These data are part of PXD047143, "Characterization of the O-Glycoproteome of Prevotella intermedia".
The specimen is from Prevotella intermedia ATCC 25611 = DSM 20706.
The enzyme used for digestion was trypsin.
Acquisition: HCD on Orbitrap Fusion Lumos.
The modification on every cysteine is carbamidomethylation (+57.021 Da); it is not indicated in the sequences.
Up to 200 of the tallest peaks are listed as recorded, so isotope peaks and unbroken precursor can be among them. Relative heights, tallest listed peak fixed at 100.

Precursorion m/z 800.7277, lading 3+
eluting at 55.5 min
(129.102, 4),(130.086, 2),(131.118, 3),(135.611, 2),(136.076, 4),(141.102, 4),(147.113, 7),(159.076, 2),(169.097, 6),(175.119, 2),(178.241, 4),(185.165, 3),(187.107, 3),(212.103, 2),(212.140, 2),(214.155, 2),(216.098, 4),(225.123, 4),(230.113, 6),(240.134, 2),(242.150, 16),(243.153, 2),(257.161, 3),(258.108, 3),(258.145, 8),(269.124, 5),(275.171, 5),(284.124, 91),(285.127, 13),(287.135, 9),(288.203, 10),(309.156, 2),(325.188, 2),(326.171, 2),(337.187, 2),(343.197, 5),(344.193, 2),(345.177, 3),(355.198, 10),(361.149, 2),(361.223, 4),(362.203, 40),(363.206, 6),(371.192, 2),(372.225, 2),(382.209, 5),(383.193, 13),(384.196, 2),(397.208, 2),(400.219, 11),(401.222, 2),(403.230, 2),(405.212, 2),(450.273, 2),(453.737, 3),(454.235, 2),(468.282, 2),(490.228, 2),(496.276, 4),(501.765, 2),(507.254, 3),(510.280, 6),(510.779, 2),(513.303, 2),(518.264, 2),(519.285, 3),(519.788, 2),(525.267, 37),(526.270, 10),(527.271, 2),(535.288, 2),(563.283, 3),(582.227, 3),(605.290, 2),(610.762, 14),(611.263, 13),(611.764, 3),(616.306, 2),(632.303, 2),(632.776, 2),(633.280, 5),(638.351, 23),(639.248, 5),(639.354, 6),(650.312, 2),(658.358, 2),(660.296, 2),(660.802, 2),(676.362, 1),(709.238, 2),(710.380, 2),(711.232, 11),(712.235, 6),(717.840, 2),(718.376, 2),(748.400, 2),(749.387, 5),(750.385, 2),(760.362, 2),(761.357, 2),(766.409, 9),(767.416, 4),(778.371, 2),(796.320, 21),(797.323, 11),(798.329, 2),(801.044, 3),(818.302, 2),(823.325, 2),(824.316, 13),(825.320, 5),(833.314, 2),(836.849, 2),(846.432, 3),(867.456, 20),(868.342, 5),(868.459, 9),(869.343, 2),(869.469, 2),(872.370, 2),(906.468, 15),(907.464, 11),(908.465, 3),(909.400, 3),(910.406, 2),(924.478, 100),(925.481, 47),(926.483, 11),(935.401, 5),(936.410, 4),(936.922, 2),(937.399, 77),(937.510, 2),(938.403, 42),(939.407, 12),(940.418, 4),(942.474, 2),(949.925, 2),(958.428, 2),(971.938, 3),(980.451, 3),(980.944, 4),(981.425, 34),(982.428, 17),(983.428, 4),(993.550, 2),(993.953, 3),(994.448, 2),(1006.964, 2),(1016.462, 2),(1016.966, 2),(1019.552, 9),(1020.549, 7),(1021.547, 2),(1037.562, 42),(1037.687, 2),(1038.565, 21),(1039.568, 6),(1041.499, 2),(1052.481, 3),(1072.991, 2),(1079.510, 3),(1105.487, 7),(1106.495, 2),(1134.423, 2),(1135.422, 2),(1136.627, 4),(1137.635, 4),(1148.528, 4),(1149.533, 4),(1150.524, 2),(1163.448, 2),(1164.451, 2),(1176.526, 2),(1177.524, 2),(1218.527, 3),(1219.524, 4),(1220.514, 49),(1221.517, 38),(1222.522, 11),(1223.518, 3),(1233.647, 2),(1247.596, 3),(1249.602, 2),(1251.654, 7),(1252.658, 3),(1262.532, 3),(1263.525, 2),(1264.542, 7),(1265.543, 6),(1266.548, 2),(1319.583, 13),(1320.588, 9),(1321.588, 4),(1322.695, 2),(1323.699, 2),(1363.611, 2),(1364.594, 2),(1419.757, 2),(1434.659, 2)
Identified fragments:
y1 +K: 147.11
y2 +Q: 275.17
y3 +S: 362.20
y4 +Y: 525.27
y5 +I: 638.35
y6 +Q: 766.41
y7 +T: 867.46
y8 +G: 924.48
y9 +I: 1037.56
y9^2+: 519.29
y10 +V: 1136.63
y11 +D: 1251.65
y12 +A: 1322.70
y13 +P: 1419.76
y13^2+: 710.38
b2 +IQ: 242.15
b7: 868.34
b8 +L: 981.43
b11 +PAD: 1264.54
b12 +V: 1363.61
y1-H2O: 129.10
y1-NH3: 130.09
y2-H2O: 257.16
y2-NH3: 258.15
y3-H2O: 344.19
y3-NH3: 345.18
y4-H2O: 507.25
y6-H2O: 748.40
y6-NH3: 749.39
y8-H2O: 906.47
y8-H2O^2+: 453.74
y9-H2O: 1019.55
y9-H2O^2+: 510.28
y11-H2O: 1233.65
b2-NH3: 225.12
a2: 214.16
a3: 361.22
internal-PA-CO: 141.10
internal-GT: 159.08
internal-PA: 169.10
internal-TQ-H2O: 212.10
internal-SQ: 216.10
internal-TQ: 230.11
internal-GTQ-H2O: 269.12
internal-PAD: 284.12
internal-GTQ: 287.14
internal-TQI-H2O: 325.19
internal-TQI: 343.20
internal-PADV: 383.19
internal-LPAD: 397.21
internal-IGTQ: 400.22
internal-QIY: 405.21
internal-PADVI: 496.28
immonium Y: 136.08
b2 isotope: 243.15
internal-PAD isotope: 285.13
y3 isotope: 363.21
internal-PADV isotope: 384.20
internal-IGTQ isotope: 401.22
y8-H2O^2+ isotope: 454.24
y9-H2O^2+ isotope: 510.78
y9^2+ isotope: 519.79
y4 isotope: 526.27
y4 2nd isotope: 527.27
y5 isotope: 639.35
y6-NH3 isotope: 750.39
y6 isotope: 767.42
y7 isotope: 868.46
b7 isotope: 869.34
y7 2nd isotope: 869.47
y8-H2O isotope: 907.46
y8-H2O 2nd isotope: 908.47
y8 isotope: 925.48
y8 2nd isotope: 926.48
b8 isotope: 982.43
b8 2nd isotope: 983.43
y9-H2O isotope: 1020.55
y9-H2O 2nd isotope: 1021.55
y9 isotope: 1038.57
y9 2nd isotope: 1039.57
y10 isotope: 1137.64
y11 isotope: 1252.66
b11 isotope: 1265.54
b11 2nd isotope: 1266.55
y12 isotope: 1323.70
Peptide candidates:
1) IQFTPDLLPADVIGTQIYSQK with an iron(III) ion in place of three protons (+52.911 Da) (unlocalised) 0.65
2) IQTFPDLLPADVIGTQIYSQK, carrying an iron(III) ion in place of three protons (+52.911 Da) at an undetermined site 0.25
These differ by one swap of neighbours.
Observed mass: 2399.161 Da